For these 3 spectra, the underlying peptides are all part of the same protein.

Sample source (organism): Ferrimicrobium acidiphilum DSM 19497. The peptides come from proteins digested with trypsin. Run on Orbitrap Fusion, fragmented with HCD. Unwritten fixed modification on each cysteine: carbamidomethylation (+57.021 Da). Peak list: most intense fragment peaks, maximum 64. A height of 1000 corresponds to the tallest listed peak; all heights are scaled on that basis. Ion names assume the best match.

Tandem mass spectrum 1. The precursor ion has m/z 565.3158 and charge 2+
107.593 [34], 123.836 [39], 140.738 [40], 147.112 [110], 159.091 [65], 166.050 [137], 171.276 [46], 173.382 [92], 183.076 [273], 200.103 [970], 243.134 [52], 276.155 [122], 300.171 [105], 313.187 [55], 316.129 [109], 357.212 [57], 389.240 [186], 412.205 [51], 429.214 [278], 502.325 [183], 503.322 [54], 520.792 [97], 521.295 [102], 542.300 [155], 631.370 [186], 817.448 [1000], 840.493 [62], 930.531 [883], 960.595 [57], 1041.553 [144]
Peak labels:
| m/z | ion |
|---|---|
| 147.112 | y1 |
| 159.091 | imm W |
| 183.076 | b2-NH3 |
| 200.103 | b2 |
| 243.134 | EL internal |
| 276.155 | y2 |
| 300.171 | IW internal |
| 313.187 | b3 |
| 316.129 | WE internal |
| 389.240 | y3 |
| 429.214 | IWE internal |
| 502.325 | y4 |
| 520.792 | y8-H2O^2 |
| 521.295 | y8-H2O^2 isotope |
| 542.300 | IWEL internal |
| 631.370 | y5 |
| 817.448 | y6 |
| 930.531 | y7 |
Suggested sequence: AQIWELIEK
Est. probability: 0.99

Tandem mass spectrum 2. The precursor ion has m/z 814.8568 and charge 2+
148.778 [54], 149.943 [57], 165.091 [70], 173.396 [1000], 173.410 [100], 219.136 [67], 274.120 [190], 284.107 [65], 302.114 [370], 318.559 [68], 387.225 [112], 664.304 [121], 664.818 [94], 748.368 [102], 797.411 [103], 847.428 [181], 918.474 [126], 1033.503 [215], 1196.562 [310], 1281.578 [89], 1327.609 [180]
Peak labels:
| m/z | ion |
|---|---|
| 274.120 | a2 |
| 284.107 | b2-H2O |
| 302.114 | b2 |
| 664.304 | y11^2 |
| 748.368 | y6 |
| 847.428 | y7 |
| 918.474 | y8 |
| 1033.503 | y9 |
| 1196.562 | y10 |
| 1327.609 | y11 |
Suggested sequence: DWMYDAVHDSYVK
Est. probability: 0.99

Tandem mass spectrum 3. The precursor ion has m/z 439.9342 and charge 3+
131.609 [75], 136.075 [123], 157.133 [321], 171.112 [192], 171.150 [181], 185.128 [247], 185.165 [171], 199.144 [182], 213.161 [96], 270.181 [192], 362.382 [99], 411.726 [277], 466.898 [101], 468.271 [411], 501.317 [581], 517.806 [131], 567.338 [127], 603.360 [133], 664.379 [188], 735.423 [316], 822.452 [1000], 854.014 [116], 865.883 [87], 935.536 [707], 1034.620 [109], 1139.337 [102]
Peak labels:
| m/z | ion |
|---|---|
| 136.075 | imm Y |
| 157.133 | a2 |
| 171.112 | AV internal |
| 171.150 | VV-CO internal |
| 185.128 | b2 |
| 185.165 | VL-CO internal |
| 199.144 | VV internal |
| 213.161 | VL internal |
| 270.181 | AVV internal |
| 411.726 | y7^2 |
| 468.271 | y8^2 |
| 501.317 | y4 |
| 517.806 | y9^2 |
| 567.338 | y10^2 |
| 664.379 | y5 |
| 735.423 | y6 |
| 822.452 | y7 |
| 935.536 | y8 |
Suggested sequence: IAVVLSAYPTKR
Est. probability: 0.99

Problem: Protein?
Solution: Aerobic cobaltochelatase subunit CobN (cobN, A0A0D8FQX3).

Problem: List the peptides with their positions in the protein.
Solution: IAVVLSAYPTKR (339-350), AQIWELIEK (605-613), DWMYDAVHDSYVK (1110-1122).

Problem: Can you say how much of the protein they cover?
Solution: The coverage comes to 34 of 1180 residues, or 3%.